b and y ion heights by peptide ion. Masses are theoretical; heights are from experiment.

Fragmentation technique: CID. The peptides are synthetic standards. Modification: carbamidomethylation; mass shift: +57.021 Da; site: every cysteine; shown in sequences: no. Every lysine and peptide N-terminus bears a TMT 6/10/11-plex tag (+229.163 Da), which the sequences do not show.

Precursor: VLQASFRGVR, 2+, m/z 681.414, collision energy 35
329.239 71 b(1)
331.209 29 y(3)
442.323 59 b(2)
487.310 29 y(4)
516.314 71 b(7)(2+)
517.299 18 y(9)(2+)
544.824 18 b(8)(2+)
570.381 59 b(3)
594.359 100 b(9)(2+)
634.378 24 y(5)
641.418 65 b(4)
721.410 18 y(6)
728.450 29 b(5)
792.448 24 y(7)
875.519 41 b(6)
920.506 24 y(8)
1031.620 47 b(7)
1033.590 47 y(9)
1088.641 6 b(8)
1187.710 82 b(9)

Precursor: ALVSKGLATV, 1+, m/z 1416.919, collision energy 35
414.291 2 b(2)
513.360 7 b(3)
600.392 4 b(4)
817.534 9 y(6)
904.567 27 y(7)
957.650 37 b(5)
1003.635 11 y(8)
1014.671 39 b(6)
1116.719 16 y(9)
1127.755 83 b(7)
1198.792 100 b(8)
1299.840 62 b(9)

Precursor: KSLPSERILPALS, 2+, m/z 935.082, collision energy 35
387.224 4 y(4)
500.308 2 y(5)
541.814 1 y(10)(2+)
550.839 8 b(6)(2+)
587.428 26 b(1)
613.392 2 y(6)
628.890 38 b(7)(2+)
641.872 3 y(12)(2+)
674.460 18 b(2)
685.432 8 b(8)(2+)
741.974 66 b(9)(2+)
769.493 42 y(7)
787.544 29 b(3)
790.500 22 b(10)(2+)
826.019 75 b(11)(2+)
882.561 100 b(12)(2+)
884.597 5 b(4)
898.536 17 y(8)
971.629 4 b(5)
985.568 3 y(9)
1082.620 43 y(10)
1100.672 19 b(6)
1195.704 12 y(11)
1256.773 2 b(7)
1282.737 31 y(12)
1369.857 1 b(8)
1482.941 13 b(9)

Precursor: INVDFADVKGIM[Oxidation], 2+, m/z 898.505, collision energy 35
343.254 13 b(1)
457.297 10 b(2)
556.366 20 b(3)
670.360 2 y(10)(2+)
671.393 61 b(4)
693.417 6 y(4)
727.382 1 y(11)(2+)
730.929 43 b(9)(2+)
759.440 32 b(10)(2+)
792.485 30 y(5)
815.982 100 b(11)(2+)
818.461 11 b(5)
889.498 32 b(6)
907.512 3 y(6)
978.549 4 y(7)
1004.525 56 b(7)
1103.593 9 b(8)
1125.618 23 y(8)
1240.645 7 y(9)
1339.713 2 y(10)
1453.756 5 y(11)

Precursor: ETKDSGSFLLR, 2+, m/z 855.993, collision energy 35
359.213 3 b(1)
401.287 1 y(3)
460.260 2 b(2)
548.355 2 y(4)
582.319 3 b(7)(2+)
626.367 2 y(9)(2+)
635.388 2 y(5)
655.853 13 b(8)(2+)
676.890 29 y(10)(2+)
692.409 4 y(6)
712.395 26 b(9)(2+)
768.937 19 b(10)(2+)
779.441 100 y(7)
817.518 7 b(3)
894.468 6 y(8)
932.545 90 b(4)
1019.577 2 b(5)
1076.599 1 b(6)
1163.631 2 b(7)
1251.726 2 y(9)
1310.699 4 b(8)
1352.774 6 y(10)
1423.783 6 b(9)
1536.867 14 b(10)

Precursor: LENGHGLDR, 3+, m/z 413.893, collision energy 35
175.119 27 y(1)
230.629 12 y(4)(2+)
290.146 5 y(2)
299.159 36 y(5)(2+)
327.670 8 y(6)(2+)
343.254 7 b(1)
384.691 21 y(7)(2+)
390.714 49 b(5)(2+)
403.230 20 y(3)
419.224 3 b(6)(2+)
449.212 1 y(8)(2+)
460.251 100 y(4)
472.297 21 b(2)
475.766 5 b(7)(2+)
533.280 55 b(8)(2+)
586.340 9 b(3)
597.310 6 y(5)
643.361 44 b(4)
654.332 1 y(6)

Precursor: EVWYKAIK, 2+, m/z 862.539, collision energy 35
359.213 43 b(1)
376.276 64 y(1)
458.281 44 b(2)
459.331 13 y(4)(2+)
489.360 25 y(2)
540.863 13 y(5)(2+)
560.397 44 y(3)
582.845 14 b(5)(2+)
618.363 36 b(6)(2+)
633.902 28 y(6)(2+)
644.361 34 b(3)
674.905 46 b(7)(2+)
683.437 100 y(7)(2+)
807.424 28 b(4)
917.655 41 y(4)
1080.718 47 y(5)
1164.682 45 b(5)
1235.719 47 b(6)
1266.797 70 y(6)
1348.803 74 b(7)
1365.866 40 y(7)

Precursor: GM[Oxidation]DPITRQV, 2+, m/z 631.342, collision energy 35
508.773 6 b(7)(2+)
549.254 66 b(3)
572.803 6 b(8)(2+)
713.430 100 y(6)
759.391 3 b(5)

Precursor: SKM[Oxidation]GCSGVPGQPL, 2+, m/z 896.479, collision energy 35
511.287 100 y(5)
591.804 18 b(7)(2+)
610.356 29 y(6)
641.338 100 b(8)(2+)
674.460 6 b(2)
718.376 24 b(10)(2+)
821.496 6 b(3)
830.931 12 b(12)(2+)
878.517 18 b(4)
1281.670 94 b(8)
1563.802 12 b(11)